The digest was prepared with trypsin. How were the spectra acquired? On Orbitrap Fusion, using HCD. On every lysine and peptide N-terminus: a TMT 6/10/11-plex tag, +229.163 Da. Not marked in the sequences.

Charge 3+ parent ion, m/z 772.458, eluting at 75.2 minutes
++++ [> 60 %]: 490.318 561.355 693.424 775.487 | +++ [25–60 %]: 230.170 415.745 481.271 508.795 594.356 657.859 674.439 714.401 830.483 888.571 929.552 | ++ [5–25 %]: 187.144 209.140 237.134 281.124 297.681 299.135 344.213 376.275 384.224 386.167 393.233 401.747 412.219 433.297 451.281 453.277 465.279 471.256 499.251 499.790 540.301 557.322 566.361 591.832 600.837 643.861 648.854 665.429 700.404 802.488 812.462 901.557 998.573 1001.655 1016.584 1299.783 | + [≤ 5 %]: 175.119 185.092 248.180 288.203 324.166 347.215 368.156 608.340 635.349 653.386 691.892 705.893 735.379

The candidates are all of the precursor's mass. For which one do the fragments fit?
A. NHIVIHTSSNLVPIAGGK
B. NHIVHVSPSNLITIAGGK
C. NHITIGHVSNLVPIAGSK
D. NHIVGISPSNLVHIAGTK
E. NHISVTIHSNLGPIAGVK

B, namely NHIVHVSPSNLITIAGGK.

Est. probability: 0.99
Peak annotations: {"int(SP)": 185.092, "int(VH-CO)": 209.140, "whole tag": 230.170, "int(VH)": 237.134, "int(PSN-H2O)": 281.124, "b3++": 297.681, "int(PSN)": 299.135, "int(HVS)": 324.166, "b1": 344.213, "b4++": 347.215, "y1": 376.275, "int(SPSN)": 386.167, "int(PSNL)": 412.219, "b5++": 415.745, "y2": 433.297, "a2": 453.277, "b6++": 465.279, "b2": 481.271, "y3": 490.318, "b7-H2O++": 499.790, "b7++": 508.795, "b8++": 557.322, "y4": 561.355, "a3": 566.361, "b9-H2O++": 591.832, "b3": 594.356, "b9++": 600.837, "b10-H2O++": 648.854, "b10++": 657.859, "a4": 665.429, "y5": 674.439, "b4": 693.424, "b11-NH3++": 705.893, "b11++": 714.401, "y6": 775.487, "a5": 802.488, "b5": 830.483, "y7": 888.571, "a6": 901.557, "b6": 929.552, "b7-H2O": 998.573, "y8": 1001.655, "b7": 1016.584, "y11": 1299.783}